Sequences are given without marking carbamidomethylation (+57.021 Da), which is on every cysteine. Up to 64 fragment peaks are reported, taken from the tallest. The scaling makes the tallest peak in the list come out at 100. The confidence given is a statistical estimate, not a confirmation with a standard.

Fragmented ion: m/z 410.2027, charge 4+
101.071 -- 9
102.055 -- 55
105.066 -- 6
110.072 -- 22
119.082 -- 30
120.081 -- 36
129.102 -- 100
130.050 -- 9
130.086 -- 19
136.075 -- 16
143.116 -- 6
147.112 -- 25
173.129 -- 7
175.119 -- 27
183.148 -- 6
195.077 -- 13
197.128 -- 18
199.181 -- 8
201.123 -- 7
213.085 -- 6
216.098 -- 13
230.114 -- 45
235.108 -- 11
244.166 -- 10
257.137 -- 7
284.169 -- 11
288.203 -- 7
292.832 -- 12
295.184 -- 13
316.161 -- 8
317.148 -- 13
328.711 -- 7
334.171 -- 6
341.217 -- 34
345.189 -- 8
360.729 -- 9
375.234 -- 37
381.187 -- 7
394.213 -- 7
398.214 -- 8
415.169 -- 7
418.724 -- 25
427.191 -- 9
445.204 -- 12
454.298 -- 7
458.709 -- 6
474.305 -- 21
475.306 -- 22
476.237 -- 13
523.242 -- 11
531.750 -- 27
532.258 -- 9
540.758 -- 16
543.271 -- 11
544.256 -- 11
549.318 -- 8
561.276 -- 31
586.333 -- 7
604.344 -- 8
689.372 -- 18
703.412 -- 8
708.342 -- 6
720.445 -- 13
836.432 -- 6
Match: TQSQIEDFKYNHK (0.99)
PTMs: none | Elemental formula: C72H108N20O24 | Theoretical neutral mass: 1636.7845 Da | Explained intensity: 56% | Backbone bonds with an ion: 11 of 12 | Species: Saccharomyces cerevisiae | Neutral mass: 1636.782 Da
Ion assignments: 147.112 [y1]; 284.169 [y2]; 398.214 [y3]; 561.276 [y4]; 689.372 [y5]; 345.189 [y5²⁺]; 836.432 [y6]; 418.724 [y6²⁺]; 476.237 [y7²⁺]; 540.758 [y8²⁺]; 230.114 [b2]; 317.148 [b3]; 445.204 [b4]; 129.102 [y1-H2O]; 130.086 [y1-NH3]; 381.187 [y3-NH3]; 543.271 [y4-H2O]; 544.256 [y4-NH3]; 531.750 [y8-H2O²⁺]; 213.085 [b2-NH3]; 427.191 [b4-H2O]; 415.169 [int. YNH]; 101.071 [immonium Q]; 102.055 [immonium E]; 110.072 [immonium H]; 120.081 [immonium F]; 136.075 [immonium Y]

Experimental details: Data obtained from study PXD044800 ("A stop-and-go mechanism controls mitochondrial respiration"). Biological source: Saccharomyces cerevisiae. Recorded for this sample: material: mitochondria. Enzyme: trypsin. Acquired on Orbitrap Exploris 480.